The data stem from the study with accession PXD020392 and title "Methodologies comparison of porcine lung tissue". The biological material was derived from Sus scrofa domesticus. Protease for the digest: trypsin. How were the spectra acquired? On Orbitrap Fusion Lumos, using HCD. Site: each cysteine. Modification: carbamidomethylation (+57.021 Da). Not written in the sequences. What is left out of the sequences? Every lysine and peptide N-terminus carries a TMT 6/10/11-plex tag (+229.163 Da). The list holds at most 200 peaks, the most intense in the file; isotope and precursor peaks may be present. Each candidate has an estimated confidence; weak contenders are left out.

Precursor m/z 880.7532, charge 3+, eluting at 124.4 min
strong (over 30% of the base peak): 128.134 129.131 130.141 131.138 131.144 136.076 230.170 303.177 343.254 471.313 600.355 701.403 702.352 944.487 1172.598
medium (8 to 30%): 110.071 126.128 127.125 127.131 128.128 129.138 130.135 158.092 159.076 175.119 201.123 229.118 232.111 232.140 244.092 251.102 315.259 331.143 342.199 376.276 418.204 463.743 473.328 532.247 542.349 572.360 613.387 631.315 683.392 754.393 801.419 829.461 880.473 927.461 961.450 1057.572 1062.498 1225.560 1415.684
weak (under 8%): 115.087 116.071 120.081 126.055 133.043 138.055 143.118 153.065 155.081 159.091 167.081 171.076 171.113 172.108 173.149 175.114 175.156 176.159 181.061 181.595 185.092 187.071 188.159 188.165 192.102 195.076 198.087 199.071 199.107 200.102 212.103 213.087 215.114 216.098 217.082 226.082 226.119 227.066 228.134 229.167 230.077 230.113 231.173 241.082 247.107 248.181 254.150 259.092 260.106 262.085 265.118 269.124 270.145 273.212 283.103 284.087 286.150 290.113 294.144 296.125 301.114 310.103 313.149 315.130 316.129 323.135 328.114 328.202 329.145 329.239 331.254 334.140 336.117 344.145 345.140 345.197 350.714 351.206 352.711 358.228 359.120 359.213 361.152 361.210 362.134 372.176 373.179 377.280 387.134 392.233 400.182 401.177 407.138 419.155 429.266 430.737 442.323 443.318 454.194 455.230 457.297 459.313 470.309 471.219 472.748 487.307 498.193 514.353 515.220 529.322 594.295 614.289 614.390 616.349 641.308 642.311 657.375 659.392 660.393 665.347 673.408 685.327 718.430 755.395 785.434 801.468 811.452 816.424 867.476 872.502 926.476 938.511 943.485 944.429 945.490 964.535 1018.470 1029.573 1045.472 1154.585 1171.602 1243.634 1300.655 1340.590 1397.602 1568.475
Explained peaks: reporter ion = 126.128 | reporter ion = 127.125 | reporter ion = 127.131 | reporter ion = 128.128 | reporter ion = 128.134 | reporter ion = 129.131 | reporter ion = 129.138 | reporter ion = 130.135 | reporter ion = 130.141 | reporter ion = 131.138 | reporter ion = 131.144 | C(cam) immonium = 133.043 | Y immonium = 136.076 | internal VA-CO = 143.118 | y1-NH3+ = 158.092 | internal DA-CO = 159.076 | internal VA = 171.113 | y1+ = 175.119 | internal DA = 187.071 | internal DL-CO = 201.123 | internal TQ-H2O = 212.103 | y2-NH3+ = 215.114 | internal QD-CO = 216.098 | internal DL = 229.118 | internal ND = 230.077 | internal TQ = 230.113 | intact tag = 230.170 | intact tag isotope = 231.173 | internal CV-CO = 232.111 | y2+ = 232.140 | internal QD = 244.092 | internal YT-H2O = 247.107 | internal CV = 260.106 | internal TC = 262.085 | internal YT = 265.118 | y3-NH3+ = 286.150 | internal NDA = 301.114 | y3+ = 303.177 | a1+ = 315.259 | internal VND = 329.145 | internal CVA = 331.143 | internal GDY = 336.117 | b1+ = 343.254 | internal DLD = 344.145 | internal TQD = 345.140 | internal DAGD = 359.120 | internal TCV = 361.152 | internal AVND = 400.182 | y4-NH3+ = 401.177 | y4+ = 418.204 | a2+ = 443.318 | b2+ = 471.313 | y5-NH3+ = 515.220 | y5+ = 532.247 | a3+ = 572.360 | b3+ = 600.355 | y6-NH3+ = 614.289 | y6+ = 631.315 | a4+ = 673.408 | b4-H2O+ = 683.392 | y7-NH3+ = 685.327 | b4+ = 701.403 | y7+ = 702.352 | y8+ = 801.419 | a5+ = 801.468 | b5-H2O+ = 811.452 | b5+ = 829.461 | b6-H2O+ = 926.476 | b6-NH3+ = 927.461 | y9-NH3+ = 944.429 | b6+ = 944.487 | b6+ isotope = 945.490 | y9+ = 961.450 | a7+ = 1029.573 | y10-NH3+ = 1045.472 | b7+ = 1057.572 | y10+ = 1062.498 | b8-H2O+ = 1154.585 | b8+ = 1172.598 | y11+ = 1225.560 | b9+ = 1243.634 | b10+ = 1300.655 | y12+ = 1340.590 | y13+ = 1397.602 | b11+ = 1415.684
Proposed peptide: IQETQDLDAGDYTCVAVNDAGR (high)
Monoisotopic mass: 2639.2336 Da; Precursor error: +1.6 ppm; Bond coverage: 21 of 21; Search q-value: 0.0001; Neutral mass: 2639.238 Da; Order taken from the database: none